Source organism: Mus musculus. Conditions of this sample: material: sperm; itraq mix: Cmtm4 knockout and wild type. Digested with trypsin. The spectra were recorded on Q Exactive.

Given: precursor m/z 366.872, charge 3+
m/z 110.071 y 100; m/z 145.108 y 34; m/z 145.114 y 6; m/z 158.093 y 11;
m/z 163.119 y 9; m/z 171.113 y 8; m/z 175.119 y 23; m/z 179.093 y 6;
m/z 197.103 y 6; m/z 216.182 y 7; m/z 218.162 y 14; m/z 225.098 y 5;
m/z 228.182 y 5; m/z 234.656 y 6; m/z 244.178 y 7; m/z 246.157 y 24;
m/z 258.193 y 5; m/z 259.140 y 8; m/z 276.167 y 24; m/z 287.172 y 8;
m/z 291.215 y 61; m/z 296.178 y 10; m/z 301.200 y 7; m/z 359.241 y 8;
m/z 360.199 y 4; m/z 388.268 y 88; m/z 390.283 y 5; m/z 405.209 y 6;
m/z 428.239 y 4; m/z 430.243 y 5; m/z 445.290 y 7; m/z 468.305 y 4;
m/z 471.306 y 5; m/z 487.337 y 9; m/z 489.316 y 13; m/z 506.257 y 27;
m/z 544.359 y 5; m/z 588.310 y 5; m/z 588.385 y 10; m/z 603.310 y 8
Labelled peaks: y1 = 175.119, y2 = 276.167, y3 = 405.209, y4 = 506.257, y5 = 603.310, b1 = 246.157, b2 = 359.241, y1-NH3 = 158.093, y2-NH3 = 259.140, a1 = 218.162, a3 = 468.305, imm H = 110.071, whole tag = 145.108
Possible peptides:
1) (itraq4)-TLHPTETR 0.99
Modifications: an iTRAQ 4-plex tag on the N-terminus
Chemical formula: C44[13C]3H79N14[15N]O15
Matched intensity: 48%
Backbone bonds with an ion: 7 of 7
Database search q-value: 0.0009
Protein match: Lamin tail domain-containing protein 2 (Lmntd2, Q0VET5)
Organism: Mus musculus
Neutral mass: 1097.594 Da
Order not fixed by the main ion series: none